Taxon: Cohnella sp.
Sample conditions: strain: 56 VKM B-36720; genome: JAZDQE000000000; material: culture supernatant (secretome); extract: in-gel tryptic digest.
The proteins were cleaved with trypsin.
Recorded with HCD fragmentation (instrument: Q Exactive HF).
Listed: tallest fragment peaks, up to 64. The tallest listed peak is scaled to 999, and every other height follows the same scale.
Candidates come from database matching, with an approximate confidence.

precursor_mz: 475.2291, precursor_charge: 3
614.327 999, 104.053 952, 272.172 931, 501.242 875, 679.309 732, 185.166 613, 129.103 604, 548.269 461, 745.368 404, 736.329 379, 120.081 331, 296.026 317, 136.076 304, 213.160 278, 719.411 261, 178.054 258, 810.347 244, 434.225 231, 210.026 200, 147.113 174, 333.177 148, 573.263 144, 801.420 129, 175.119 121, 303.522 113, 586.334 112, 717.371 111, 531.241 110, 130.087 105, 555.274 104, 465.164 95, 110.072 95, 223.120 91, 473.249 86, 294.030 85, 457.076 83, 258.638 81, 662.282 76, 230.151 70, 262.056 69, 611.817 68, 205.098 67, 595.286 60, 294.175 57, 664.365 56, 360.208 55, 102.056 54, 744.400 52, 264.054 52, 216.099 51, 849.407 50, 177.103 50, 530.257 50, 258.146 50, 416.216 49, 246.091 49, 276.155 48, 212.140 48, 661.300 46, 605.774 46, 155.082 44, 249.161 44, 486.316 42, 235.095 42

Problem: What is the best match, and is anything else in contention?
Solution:
1. NRTELMMNTGEK | near certain, 99%

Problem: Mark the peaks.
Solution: b5 614.33; immonium M 104.05; b4 501.24; y6 679.31; y1-H2O 129.10; y5 548.27; b6 745.37; y7 810.35; y4 434.23; y1 147.11; y3 333.18; a5 586.33; a6 717.37; y5-NH3 531.24; y1-NH3 130.09; a4 473.25; y6-NH3 662.28; immonium E 102.06; internal NT 216.10; y5-H2O 530.26; y2-H2O 258.15; y4-H2O 416.22; internal MN 246.09; y2 276.16; y6-H2O 661.30